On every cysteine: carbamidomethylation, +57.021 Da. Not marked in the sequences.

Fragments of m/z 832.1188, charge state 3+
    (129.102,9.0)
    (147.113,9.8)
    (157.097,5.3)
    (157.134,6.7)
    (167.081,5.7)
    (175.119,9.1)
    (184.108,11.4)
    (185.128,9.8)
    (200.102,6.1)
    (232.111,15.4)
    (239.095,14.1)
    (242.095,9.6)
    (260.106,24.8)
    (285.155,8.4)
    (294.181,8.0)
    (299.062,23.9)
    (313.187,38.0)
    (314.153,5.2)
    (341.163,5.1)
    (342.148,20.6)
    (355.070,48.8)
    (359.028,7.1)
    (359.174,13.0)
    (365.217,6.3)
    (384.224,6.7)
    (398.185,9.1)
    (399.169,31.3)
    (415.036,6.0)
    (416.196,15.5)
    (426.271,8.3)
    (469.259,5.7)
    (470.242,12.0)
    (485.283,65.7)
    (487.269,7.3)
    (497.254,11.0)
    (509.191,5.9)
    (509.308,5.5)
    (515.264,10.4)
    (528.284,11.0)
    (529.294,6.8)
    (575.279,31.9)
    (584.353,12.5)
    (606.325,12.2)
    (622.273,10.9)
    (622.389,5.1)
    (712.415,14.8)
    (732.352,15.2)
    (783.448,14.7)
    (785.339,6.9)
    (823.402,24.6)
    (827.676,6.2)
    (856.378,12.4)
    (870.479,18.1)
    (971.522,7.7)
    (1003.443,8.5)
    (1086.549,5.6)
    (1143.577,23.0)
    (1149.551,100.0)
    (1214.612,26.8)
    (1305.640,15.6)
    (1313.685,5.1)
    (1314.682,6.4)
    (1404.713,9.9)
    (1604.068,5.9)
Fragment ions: a2+ (157.134), y1+ (175.119), b2+ (185.128), NAV internal (285.155), b3+ (313.187), b4+ (426.271), y5+ (485.283), b5-H2O+ (509.308), y6+ (584.353), b6-H2O+ (622.389), y7+ (712.415), y8+ (783.448), y9+ (870.479), y10+ (971.522), y11+ (1086.549), y12+ (1143.577), y13+ (1214.612), y14+ (1313.685), y14+ 13C (1314.682)
Rank 1: LAQITINK(gg)NAVAGDTSAQVPGGVR (prob. 0.99)
Elemental formula: C105H180N34O36
Calculated mass: 2493.3299 Da
Share of listed intensity explained: 31%
Cleavages seen: 14 of 23
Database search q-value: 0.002
Source protein: Serine hydroxymethyltransferase (A0A0F7SJC7)
Protein positions: 395-418
Taxon: Phaffia rhodozyma
Neutral mass: 2493.335 Da
Termini: one end was not made by the enzyme

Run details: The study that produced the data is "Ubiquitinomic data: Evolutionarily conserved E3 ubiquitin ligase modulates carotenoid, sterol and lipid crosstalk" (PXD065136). Origin (species): Phaffia rhodozyma. Sample conditions: strain: CBS 6938; genotype: wild type; material: cells; time: 12 h culture; extract: K-ε-GG ubiquitin remnant peptide enrichment. Cleavage enzyme: trypsin. These are HCD spectra acquired on Q Exactive HF-X.